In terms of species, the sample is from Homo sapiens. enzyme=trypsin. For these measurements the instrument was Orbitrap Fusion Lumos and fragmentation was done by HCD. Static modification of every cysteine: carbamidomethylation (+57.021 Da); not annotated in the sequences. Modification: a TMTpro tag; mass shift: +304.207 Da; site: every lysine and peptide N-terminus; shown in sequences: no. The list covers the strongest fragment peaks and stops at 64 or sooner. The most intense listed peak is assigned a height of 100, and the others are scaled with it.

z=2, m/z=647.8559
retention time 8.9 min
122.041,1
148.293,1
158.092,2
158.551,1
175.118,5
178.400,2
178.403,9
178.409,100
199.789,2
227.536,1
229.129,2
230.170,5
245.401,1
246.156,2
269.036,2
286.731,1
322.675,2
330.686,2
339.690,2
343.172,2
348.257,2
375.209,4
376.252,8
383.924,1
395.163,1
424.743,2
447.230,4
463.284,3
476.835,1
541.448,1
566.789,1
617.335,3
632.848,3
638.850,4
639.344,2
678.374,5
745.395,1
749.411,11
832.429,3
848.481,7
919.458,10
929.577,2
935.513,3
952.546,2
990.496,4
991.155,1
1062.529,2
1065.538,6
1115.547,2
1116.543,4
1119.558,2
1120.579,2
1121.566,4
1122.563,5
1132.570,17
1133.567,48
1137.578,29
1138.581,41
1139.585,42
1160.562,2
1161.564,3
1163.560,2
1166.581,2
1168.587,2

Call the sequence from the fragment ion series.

Precursor m/z = 647.8559, charge = 2+, neutral mass = 1293.697 Da.

y fragments, read from the C-terminus, starting with one water and one proton (19.018):
y1 175.118: +156.100 = R
y2 246.156: +71.038 = A
y4 447.230: +201.074 = a mass that would fit N + S
y6 617.335: +170.105 = a mass that would fit A + V, or G + L/I
y7 745.395: +128.060 = Q
y8 832.429: +87.034 = S
y9 919.458: +87.029 = S
Delta (MH+ - last y): 375.25 = A with the terminal +304.21

b ladder from the N-terminus, baseline proton = 1.007:
b1 376.252: +375.245 = A with the terminal +304.21
b2 463.284: +87.032 = S
b4 678.374: +215.090 = a mass that would fit N + T, or Q + S
b5 749.411: +71.037 = A
b6 848.481: +99.070 = V
b7 935.513: +87.032 = S
End of the b ladder to MH+ - H2O: 341.18 = a gap, not read here

Joining the ladders at b 935.513 and y 246.156: 114.04 = N

The match is the peptide ASSQAVSNAR. Its calculated mass is 1293.696 Da.

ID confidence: 99%
Peak labels:
- 158.092: y1-NH3
- 175.118: y1
- 229.129: y2-NH3
- 246.156: y2
- 343.172: y3-NH3
- 348.257: a1
- 376.252: b1
- 447.230: y4
- 463.284: b2
- 617.335: y6
- 638.850: parent-H2O(2+)
- 639.344: parent-NH3(2+)
- 678.374: b4
- 745.395: y7
- 749.411: b5
- 832.429: y8
- 848.481: b6
- 919.458: y9
- 935.513: b7